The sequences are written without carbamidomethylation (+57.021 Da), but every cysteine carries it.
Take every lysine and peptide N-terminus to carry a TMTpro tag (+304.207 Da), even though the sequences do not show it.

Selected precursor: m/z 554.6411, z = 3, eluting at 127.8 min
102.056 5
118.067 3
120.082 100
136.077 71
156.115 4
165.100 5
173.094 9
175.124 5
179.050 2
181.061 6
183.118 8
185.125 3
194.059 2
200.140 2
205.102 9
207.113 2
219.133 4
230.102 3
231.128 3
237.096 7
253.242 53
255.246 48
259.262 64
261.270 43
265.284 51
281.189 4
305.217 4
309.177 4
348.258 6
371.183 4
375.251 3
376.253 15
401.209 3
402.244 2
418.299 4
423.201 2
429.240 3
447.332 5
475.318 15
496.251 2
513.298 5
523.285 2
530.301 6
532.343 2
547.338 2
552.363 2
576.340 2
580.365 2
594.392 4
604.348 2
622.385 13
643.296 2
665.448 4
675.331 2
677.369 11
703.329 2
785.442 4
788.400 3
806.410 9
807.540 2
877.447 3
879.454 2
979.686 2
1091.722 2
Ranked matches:
1. AVFYAEFQNIR: good
Chemical formula: C72[13C]7H117N17[15N]2O20
Explained intensity: 39%
Bond coverage: 8 of 10
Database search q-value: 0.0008
From protein: Transmembrane protein 87A (Tmem87a, A0A8C2LJ03)
Organism: Cricetulus griseus
Order not fixed by the main ion series: N9-R11
Assigned peaks: imm(E) at 102.056, imm(F) at 120.082, imm(Y) at 136.077, a1 at 348.258, b1 at 376.253, y3 at 402.244, b2 at 475.318, y4 at 530.301, a3 at 594.392, b3 at 622.385, y5 at 677.369, b4 at 785.442, y6-H2O at 788.400, y6 at 806.410, y7 at 877.447

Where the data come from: Biological source: Cricetulus griseus. The sample: run type: fraction series; strain: CHO-K1 GS; material: cells; extract: tryptic peptides, high pH reversed-phase fraction; fraction: fraction 3. The protease used was trypsin. Note that the instrument was timsTOF Pro.